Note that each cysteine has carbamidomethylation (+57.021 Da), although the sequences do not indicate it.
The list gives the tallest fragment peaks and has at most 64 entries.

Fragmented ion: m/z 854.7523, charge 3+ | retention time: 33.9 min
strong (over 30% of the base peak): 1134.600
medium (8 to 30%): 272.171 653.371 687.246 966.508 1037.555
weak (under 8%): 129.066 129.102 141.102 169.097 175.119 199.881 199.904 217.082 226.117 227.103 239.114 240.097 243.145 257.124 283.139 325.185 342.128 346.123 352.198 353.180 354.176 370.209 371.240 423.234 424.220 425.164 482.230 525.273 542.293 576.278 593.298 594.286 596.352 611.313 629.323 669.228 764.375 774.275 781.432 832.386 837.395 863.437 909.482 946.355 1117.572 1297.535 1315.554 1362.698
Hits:
#1 QQIATSPEDTEDIPAGQQGPQVPR (confident, 99%)
Calculated mass: 2561.2358 Da
Bond coverage: 16 of 23
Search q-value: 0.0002
Taxon: Apis mellifera
Observed mass: 2561.235 Da
Order not shown by the fragments: A4-T5, P7-E11, P20-Q21
Marked peaks: 129.066 internal AG; 141.102 internal PA-CO; 169.097 internal PA; 175.119 y1; 217.082 internal DT; 226.117 internal PQ; 227.103 internal PE; 239.114 b2-H2O; 240.097 b2-NH3; 257.124 b2; 272.171 y2; 283.139 internal QGP; 325.185 internal PQV; 342.128 internal PED; 346.123 internal EDT; 352.198 b3-H2O; 353.180 b3-NH3; 354.176 internal PAGQ; 370.209 b3; 371.240 y3; 423.234 b4-H2O; 424.220 b4-NH3; 525.273 b5-NH3; 542.293 b5; 596.352 y5; 611.313 b6-H2O; 629.323 b6; 653.371 y6; 687.246 internal PEDTED; 781.432 y7; 909.482 y8; 966.508 y9; 1037.555 y10; 1117.572 y11-NH3; 1134.600 y11; 1315.554 b12; 1362.698 y13

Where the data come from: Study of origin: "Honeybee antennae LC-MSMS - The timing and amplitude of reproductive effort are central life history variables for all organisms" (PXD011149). The sample comes from Apis mellifera. Nurse bee antennae homogenized in liquid nitrogen, urea/thiourea/CHAPS lysis, trypsin digestion, high pH reversed-phase fractionation into 7 fractions; nano-LC-MS/MS on Q Exactive HF with EASY-nLC 1200; label-free quantification in PEAKS. Digestion of the proteins employed trypsin.